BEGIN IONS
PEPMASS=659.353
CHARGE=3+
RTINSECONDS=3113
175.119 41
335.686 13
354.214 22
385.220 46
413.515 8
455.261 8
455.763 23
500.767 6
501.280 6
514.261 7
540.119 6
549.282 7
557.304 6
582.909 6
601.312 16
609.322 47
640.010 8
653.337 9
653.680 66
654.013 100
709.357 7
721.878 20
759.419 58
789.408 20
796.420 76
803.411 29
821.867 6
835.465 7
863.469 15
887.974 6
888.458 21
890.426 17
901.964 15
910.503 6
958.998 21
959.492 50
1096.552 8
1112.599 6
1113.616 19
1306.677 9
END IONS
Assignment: RLDERPIHAEPQYPVR (prob. 0.99)
Modifications: none; Explained intensity: 75%; Neutral mass: 1975.037 Da; Order not shown by the fragments: R1-D3, P6-I7, P11-Q12, P14-V15
Fragment annotation:
175.119: y1
335.686: b5^2
354.214: y3-17
385.220: b3
500.767: b8-17^2
514.261: b4
609.322: b10^2
653.680: p-17^3
654.013: p-17^3 13C
721.878: b12^2
759.419: y6
796.420: y13^2
803.411: b13^2
863.469: b7-17
888.458: y7
901.964: y15-17^2
959.492: y8
1096.552: y9
1306.677: y11

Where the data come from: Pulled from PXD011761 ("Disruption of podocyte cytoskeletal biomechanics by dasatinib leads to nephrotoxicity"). Species sampled: Mus musculus. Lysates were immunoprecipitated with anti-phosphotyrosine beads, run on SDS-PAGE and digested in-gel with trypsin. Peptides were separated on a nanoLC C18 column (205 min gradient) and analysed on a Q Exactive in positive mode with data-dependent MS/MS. Recorded for this sample: strain: conditionally immortalized mouse podocyte line; material: differentiated podocytes (cultured cells); treatment: dasatinib; dose: 2 µM; time: 1 h treatment; extract: phosphotyrosine immunoprecipitation, in-gel trypsin digest. Proteins were subjected to digestion with trypsin. Recorded on Q Exactive.